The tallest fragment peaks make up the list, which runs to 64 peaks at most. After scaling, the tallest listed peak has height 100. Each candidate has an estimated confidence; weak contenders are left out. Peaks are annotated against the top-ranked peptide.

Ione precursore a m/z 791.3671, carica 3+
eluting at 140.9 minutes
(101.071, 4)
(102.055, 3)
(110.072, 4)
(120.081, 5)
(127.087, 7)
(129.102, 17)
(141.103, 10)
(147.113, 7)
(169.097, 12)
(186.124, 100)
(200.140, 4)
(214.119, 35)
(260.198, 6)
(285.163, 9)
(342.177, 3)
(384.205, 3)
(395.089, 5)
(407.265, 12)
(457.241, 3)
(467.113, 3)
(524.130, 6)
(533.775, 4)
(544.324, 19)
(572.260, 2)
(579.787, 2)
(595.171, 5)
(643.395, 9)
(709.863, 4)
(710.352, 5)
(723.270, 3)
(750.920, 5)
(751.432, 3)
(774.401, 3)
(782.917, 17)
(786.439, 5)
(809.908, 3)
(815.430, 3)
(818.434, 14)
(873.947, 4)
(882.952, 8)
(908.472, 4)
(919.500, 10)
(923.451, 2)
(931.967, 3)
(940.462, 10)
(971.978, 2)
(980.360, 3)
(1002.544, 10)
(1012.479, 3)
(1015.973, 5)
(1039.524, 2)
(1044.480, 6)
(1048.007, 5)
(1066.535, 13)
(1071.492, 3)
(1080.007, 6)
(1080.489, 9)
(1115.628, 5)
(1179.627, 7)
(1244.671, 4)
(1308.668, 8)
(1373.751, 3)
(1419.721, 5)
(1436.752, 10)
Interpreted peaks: y1 (147.113) | y2 (260.198) | y3 (407.265) | y4 (544.324) | y5 (643.395) | y7 (919.500) | y8 (1066.535) | y8++ (533.775) | y9 (1179.627) | y10 (1308.668) | y11 (1436.752) | y12++ (782.917) | y13++ (818.434) | y14++ (882.952) | y15++ (940.462) | y16++ (1015.973) | y17++ (1044.480) | y18++ (1080.007) | b2 (214.119) | b4 (342.177) | y1-H2O (129.102) | y8-CH4SO (1002.544) | y9-CH4SO (1115.628) | y10-CH4SO (1244.671) | y11-NH3 (1419.721) | y11-H2O++ (709.863) | y11-NH3++ (710.352) | y12-CH4SO++ (750.920) | y12-NH3++ (774.401) | y13-CH4SO++ (786.439) | y13-NH3++ (809.908) | y14-H2O++ (873.947) | y15-CH4SO++ (908.472) | y15-NH3++ (931.967) | y17-CH4SO++ (1012.479) | y18-NH3++ (1071.492) | a2 (186.124) | internal AK (200.140) | internal FVH (384.205) | internal AGC(+47.98)D (395.089) | internal EAKQ (457.241) | imm. Q (101.071) | imm. E (102.055) | imm. H (110.072) | imm. F (120.081)
Proposed peptide: NVAGC(+47.98)DEAKQEIM(+15.99)EFVHFLK, 90%
Error: -1.2 ppm | Share of listed intensity explained: 82% | Bond coverage: 17 of 19 | Source protein: Mitochondrial inner membrane m-AAA protease component YTA10 (AFG3, P39925) | Protein positions: 289-308 | Species: Saccharomyces cerevisiae | Stretches of unproven order: N1-V2, E14-F15

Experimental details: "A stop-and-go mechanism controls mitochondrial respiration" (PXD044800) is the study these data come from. The origin of the sample is Saccharomyces cerevisiae. Sample conditions: material: mitochondria. Protease for the digest: trypsin. These spectra were measured on Orbitrap Exploris 480.